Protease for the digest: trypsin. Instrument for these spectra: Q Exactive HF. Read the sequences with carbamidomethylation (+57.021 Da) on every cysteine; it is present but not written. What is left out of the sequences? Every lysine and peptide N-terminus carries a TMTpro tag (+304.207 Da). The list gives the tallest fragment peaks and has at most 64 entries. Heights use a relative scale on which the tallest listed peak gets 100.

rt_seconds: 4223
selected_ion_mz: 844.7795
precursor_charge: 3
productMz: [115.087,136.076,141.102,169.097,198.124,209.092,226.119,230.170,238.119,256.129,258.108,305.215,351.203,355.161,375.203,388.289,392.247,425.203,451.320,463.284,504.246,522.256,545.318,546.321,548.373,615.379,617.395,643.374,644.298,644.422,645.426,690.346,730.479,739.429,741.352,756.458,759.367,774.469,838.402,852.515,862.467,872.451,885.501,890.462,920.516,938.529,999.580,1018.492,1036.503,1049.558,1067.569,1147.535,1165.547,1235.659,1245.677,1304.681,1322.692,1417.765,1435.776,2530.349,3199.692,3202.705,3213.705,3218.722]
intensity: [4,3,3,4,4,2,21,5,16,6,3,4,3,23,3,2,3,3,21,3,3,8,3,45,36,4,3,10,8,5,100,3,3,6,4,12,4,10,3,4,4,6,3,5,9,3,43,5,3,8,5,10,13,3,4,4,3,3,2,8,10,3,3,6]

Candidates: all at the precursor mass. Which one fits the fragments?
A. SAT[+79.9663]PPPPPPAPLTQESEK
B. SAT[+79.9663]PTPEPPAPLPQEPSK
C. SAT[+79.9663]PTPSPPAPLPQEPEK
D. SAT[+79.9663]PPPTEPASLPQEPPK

SAT[+79.9663]PPPTEPASLPQEPPK, option D. Matching b and y ions: 7 for A, 6 for B, 5 for C and 12 for D.

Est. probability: 99%
Ions assigned:
- internal PA-CO, 141.102
- internal PA, 169.097
- internal PQ-CO, 198.124
- internal PQ, 226.119
- internal PAS-H2O, 238.119
- internal PAS, 256.129
- internal QE, 258.108
- cleaved tag, 305.215
- internal PQE, 355.161
- b1, 392.247
- internal PPTE, 425.203
- y1, 451.320
- b2, 463.284
- internal PPPTE, 522.256
- b3-H3PO4, 546.321
- y2, 548.373
- b4-H3PO4, 643.374
- b3, 644.298
- y3, 645.426
- b4, 741.352
- y4-H2O, 756.458
- y4, 774.469
- b5, 838.402
- y5-NH3, 885.501
- b7-H3PO4, 938.529
- y6, 999.580
- b7-H2O, 1018.492
- b7, 1036.503
- b8-H3PO4, 1067.569
- b8-H2O, 1147.535
- b8, 1165.547
- b10-H3PO4, 1235.659
- b11-H3PO4, 1322.692
- b12-H3PO4, 1435.776